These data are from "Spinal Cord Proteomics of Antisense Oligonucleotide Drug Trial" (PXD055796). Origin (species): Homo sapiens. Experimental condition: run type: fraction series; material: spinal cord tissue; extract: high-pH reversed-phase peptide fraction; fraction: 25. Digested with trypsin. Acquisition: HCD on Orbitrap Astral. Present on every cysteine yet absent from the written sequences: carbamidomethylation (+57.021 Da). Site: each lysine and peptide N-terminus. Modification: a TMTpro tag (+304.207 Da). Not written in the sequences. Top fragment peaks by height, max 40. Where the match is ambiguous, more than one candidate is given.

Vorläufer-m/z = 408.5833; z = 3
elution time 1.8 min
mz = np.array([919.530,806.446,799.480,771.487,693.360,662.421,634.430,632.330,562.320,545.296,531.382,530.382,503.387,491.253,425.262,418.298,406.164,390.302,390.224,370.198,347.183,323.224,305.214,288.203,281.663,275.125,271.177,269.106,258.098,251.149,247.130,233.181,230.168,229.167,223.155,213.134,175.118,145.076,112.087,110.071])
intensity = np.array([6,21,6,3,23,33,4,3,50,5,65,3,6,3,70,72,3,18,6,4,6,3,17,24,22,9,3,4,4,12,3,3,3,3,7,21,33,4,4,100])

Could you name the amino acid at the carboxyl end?
R, that is, arginine.

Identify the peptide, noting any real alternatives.
LLMHHIR
Confidence: 99%

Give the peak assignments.
175.118 y1, 288.203 y2, 425.262 y3, 213.134 y3++, 562.320 y4, 281.663 y4++, 693.360 y5, 347.183 y5++, 806.446 y6, 418.298 b1, 531.382 b2, 662.421 b3, 799.480 b4, 271.177 y2-NH3, 545.296 y4-NH3, 390.302 a1, 503.387 a2, 634.430 a3, 771.487 a4, 223.155 internal HI-CO, 247.130 internal HH-CO, 251.149 internal HI, 269.106 internal MH, 275.125 internal HH, 406.164 internal MHH, 110.071 imm H, 112.087 imm R-NH3, 305.214 intact tag